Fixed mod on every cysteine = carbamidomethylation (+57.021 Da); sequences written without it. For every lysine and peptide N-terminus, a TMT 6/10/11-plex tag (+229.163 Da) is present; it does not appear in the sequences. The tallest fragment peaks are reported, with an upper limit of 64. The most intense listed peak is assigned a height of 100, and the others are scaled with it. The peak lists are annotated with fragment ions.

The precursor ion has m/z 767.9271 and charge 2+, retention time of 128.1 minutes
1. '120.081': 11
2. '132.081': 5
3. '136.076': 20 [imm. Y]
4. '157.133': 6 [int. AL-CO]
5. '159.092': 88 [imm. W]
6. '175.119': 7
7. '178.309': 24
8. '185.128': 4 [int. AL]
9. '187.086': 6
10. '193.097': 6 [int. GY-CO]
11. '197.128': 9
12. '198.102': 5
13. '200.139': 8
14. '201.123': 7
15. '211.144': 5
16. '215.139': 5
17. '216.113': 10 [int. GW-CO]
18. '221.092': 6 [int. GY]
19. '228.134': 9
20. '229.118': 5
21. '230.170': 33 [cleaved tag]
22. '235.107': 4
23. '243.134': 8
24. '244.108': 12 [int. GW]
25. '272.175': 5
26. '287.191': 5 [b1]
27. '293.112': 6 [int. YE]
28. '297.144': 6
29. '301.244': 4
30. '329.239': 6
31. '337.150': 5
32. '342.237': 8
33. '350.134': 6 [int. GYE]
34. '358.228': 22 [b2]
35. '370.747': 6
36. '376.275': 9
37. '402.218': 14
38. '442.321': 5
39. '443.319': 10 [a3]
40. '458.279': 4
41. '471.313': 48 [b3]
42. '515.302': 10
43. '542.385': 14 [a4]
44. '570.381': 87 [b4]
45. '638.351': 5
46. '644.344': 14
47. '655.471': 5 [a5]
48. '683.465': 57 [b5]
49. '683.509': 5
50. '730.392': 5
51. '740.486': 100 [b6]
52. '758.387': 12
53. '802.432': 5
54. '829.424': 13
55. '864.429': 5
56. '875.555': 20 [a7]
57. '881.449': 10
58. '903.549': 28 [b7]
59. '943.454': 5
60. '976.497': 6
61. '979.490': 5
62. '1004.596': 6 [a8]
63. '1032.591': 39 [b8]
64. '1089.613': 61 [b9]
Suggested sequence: GALVLGYEGWLAG - near certain
PTMs: only the fixed ones; Elemental formula: C70[13C]4H112N15[15N]O19; Theoretical neutral mass: 1533.8394 Da; Precursor error: +0.1 ppm; Share of listed intensity explained: 71%; Bond coverage: 9 of 12; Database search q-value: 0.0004; Organism: Mus musculus; Measured neutral mass: 1533.840 Da; Termini: one end was not made by the enzyme; Order not fixed by the main ion series: W10-G13

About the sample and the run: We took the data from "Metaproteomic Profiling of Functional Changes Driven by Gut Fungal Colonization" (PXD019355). Sample origin: Mus musculus. Jejunal tissue lysed by bead-beating, trypsin digested, TMT 6-plex labelled, C18 nanoLC 120 min gradient, Orbitrap Fusion Lumos with MS2 and MS3 (SPS) acquisition. Sample conditions: material: jejunal tissue. Digestion: trypsin. Mass spectrometer Orbitrap Fusion Lumos, fragmentation HCD.